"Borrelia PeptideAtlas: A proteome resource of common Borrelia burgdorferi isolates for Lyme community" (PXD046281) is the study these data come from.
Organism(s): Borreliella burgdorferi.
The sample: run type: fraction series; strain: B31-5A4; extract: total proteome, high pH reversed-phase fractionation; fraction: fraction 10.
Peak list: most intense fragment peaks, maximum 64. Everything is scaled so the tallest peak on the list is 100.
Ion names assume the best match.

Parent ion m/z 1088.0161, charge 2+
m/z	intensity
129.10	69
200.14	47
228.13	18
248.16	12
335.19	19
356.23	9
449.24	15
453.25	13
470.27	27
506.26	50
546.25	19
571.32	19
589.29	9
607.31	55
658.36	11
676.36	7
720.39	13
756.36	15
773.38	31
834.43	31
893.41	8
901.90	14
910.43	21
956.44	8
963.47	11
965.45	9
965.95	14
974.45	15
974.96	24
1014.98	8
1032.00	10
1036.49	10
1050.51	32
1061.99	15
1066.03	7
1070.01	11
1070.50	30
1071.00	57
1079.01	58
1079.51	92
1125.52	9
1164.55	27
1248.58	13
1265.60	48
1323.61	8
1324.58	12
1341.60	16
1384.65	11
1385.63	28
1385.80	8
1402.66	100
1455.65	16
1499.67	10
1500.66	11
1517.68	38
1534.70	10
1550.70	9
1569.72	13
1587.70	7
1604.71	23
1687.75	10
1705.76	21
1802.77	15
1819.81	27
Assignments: 248.16: y2+ | 335.19: y3+ | 449.24: y4+ | 506.26: y5+ | 607.31: y6+ | 720.39: y7+ | 834.43: y8+ | 963.47: y9+ | 1050.51: y10+ | 1164.55: y11+ | 1265.60: y12+ | 1402.66: y13+ | 1517.68: y14+ | 1604.71: y15+ | 1705.76: y16+ | 1819.81: y17+ | 974.45: y18++ | 228.13: b2+ | 356.23: b3+ | 470.27: b4+ | 571.32: b5+ | 658.36: b6+ | 773.38: b7+ | 910.43: b8+ | 1125.52: b10+ | 1341.60: b12+ | 1455.65: b13+ | 129.10: y1-H2O+ | 589.29: y6-H2O+ | 1248.58: y12-NH3+ | 1384.65: y13-H2O+ | 1385.63: y13-NH3+ | 1499.67: y14-H2O+ | 1500.66: y14-NH3+ | 1587.70: y15-NH3+ | 1687.75: y16-H2O+ | 1802.77: y17-NH3+ | 901.90: y17-NH3++ | 965.45: y18-H2O++ | 965.95: y18-NH3++ | 453.25: b4-NH3+ | 756.36: b7-NH3+ | 893.41: b8-NH3+ | 1323.61: b12-H2O+ | 1324.58: b12-NH3+ | 200.14: a2+ | 1079.01: parent-H2O++ | 1079.51: parent-NH3++ | 974.96: y18++ iso1
What it could be: {"NLKNTSN[+0.9840]HTNSENLTGNSTK": "confident"}
Modified residues: deamidation on N7; Formula: C86H143N29O37; Monoisotopic mass: 2174.0200 Da; Precursor mass error: -1.1 ppm; Intensity explained: 84%; Measured neutral mass: 2174.018 Da; Order taken from the database: N1-L2, T19-K20